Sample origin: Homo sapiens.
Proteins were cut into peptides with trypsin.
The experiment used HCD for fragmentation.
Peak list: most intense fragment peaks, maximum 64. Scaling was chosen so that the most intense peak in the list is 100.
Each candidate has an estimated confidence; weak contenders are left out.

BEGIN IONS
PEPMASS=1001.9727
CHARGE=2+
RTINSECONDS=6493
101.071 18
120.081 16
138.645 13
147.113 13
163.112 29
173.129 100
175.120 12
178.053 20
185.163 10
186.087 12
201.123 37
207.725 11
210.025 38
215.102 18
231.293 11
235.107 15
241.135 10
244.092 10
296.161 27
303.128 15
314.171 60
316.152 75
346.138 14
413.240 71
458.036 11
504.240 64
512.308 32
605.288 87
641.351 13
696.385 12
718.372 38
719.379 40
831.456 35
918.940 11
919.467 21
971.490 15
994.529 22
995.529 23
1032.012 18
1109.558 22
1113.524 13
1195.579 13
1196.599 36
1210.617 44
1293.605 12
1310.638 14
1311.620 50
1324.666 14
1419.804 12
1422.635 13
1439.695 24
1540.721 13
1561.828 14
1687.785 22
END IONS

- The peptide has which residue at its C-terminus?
  Lysine, written K.

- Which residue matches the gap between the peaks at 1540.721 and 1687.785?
  The observed gap, 147.064, agrees with the residue mass of phenylalanine (F), 147.068.

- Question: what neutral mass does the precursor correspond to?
  Applying (m/z − 1.00728) × 2 yields 2001.931 Da.

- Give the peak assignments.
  {"173.129": "a(2)", "605.288": "y(6)", "316.152": "b(3)", "504.240": "y(5)", "1311.620": "y(12)", "718.372": "y(7)", "201.123": "b(2)", "1196.599": "y(11)", "831.456": "y(8)", "995.529": "y(9) isotope", "994.529": "y(9)", "1687.785": "y(15)", "1109.558": "y(10)", "215.102": "int VD", "101.071": "Imm-Q", "120.081": "Imm-F", "1540.721": "y(14)", "1422.635": "y(13)-NH3", "147.113": "y(1)", "1293.605": "y(12)-H2O", "186.087": "int GQ", "244.092": "int QD"}

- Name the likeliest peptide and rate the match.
  TVDFTQDSN[+0.9840]YLLTGGQDK
Estimated confidence: high

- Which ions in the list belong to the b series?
  b2 and b3.

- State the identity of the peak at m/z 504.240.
  The ion y(5) gives the peak at m/z 504.240; it corresponds to the last 5 residues (GGQDK), charge 1+.

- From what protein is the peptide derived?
  Serine-threonine kinase receptor-associated protein (STRAP, Q9Y3F4), residues 105 to 122.

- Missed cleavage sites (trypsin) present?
  Count: 0.